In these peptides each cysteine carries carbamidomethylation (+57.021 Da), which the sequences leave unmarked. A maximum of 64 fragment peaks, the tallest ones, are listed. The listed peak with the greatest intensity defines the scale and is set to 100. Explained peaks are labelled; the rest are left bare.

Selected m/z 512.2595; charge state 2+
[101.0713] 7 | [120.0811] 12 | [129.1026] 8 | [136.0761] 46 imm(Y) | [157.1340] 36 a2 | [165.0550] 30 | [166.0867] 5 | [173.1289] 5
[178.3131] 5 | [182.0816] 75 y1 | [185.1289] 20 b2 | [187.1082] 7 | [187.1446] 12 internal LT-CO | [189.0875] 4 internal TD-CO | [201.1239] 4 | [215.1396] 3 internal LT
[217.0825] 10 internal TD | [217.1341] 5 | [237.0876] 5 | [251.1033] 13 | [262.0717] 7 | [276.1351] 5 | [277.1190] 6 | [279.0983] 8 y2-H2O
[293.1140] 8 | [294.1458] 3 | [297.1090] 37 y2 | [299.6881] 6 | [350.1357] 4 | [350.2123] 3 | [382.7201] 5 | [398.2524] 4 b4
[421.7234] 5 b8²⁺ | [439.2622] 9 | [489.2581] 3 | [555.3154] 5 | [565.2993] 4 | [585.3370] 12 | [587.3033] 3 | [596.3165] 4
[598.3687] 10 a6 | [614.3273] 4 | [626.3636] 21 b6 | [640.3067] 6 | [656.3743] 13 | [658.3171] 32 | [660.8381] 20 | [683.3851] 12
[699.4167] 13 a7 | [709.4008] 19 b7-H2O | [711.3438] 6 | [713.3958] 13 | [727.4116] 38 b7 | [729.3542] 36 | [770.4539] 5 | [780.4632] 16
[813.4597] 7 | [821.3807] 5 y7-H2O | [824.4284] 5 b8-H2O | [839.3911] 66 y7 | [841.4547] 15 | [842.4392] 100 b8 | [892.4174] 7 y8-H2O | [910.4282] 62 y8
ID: LAGRDLTDY
ID confidence: 99%
Lower-ranked matches: none found
Calculated monoisotopic mass: 1022.5033 Da | Mass error: +1.1 ppm | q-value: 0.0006 | Termini: one end was not made by the enzyme | Residues the ladder does not order: G3-R4, D5-L6

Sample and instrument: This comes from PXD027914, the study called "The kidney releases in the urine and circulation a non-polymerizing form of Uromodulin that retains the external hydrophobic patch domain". Sample organism: Homo sapiens. Sample details: method: Orbitrap Fusion Lumos, chymotrypsin digest, EThcD. Cleavage enzyme: chymotrypsin. Fragmentation technique: HCD.